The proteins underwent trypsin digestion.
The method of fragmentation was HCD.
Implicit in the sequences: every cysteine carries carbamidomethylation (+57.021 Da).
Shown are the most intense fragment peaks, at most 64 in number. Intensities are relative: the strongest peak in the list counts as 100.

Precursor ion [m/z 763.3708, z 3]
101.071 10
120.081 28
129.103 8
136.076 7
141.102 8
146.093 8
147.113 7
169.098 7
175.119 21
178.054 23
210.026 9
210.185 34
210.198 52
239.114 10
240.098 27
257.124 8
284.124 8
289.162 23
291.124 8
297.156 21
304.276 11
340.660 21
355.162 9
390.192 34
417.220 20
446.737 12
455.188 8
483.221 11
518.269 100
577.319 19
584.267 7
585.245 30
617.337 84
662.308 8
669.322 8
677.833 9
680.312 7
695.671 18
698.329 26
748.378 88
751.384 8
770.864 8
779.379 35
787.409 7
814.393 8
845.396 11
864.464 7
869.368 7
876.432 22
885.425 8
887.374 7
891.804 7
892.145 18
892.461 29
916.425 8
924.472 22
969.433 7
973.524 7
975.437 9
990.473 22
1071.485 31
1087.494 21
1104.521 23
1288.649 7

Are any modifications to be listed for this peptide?
Negative.

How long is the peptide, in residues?
21 residues.

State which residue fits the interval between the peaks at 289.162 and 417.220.
The match is glutamine (Q): gap 128.058, residue mass 128.059.

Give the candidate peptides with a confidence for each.
ADPAQTSDTLALNNQMVTQNR
Certainty: 0.99
Close rivals: none

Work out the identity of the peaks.
175.12 is y1 | 289.16 is y2 | 417.22 is y3 | 518.27 is y4 | 617.34 is y5 | 748.38 is y6 | 876.43 is y7 | 990.47 is y8 | 1104.52 is y9 | 1288.65 is y11 | 284.12 is b3 | 355.16 is b4 | 483.22 is b5 | 584.27 is b6 | 887.37 is b9 | 1071.49 is b11 | 1087.49 is y9-NH3 | 869.37 is b9-H2O | 141.10 is PA-CO internal | 169.10 is PA internal | 297.16 is PAQ internal | 101.07 is Imm-Q

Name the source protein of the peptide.
DNA repair protein RAD52 homolog (RAD52, P43351), residues 349 to 369.

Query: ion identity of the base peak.
What appears at m/z 518.269 is y4, namely the last 4 residues (TQNR), charge 1+.

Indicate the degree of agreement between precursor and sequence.
theoretical_mz=763.3694; error=+1.9 ppm.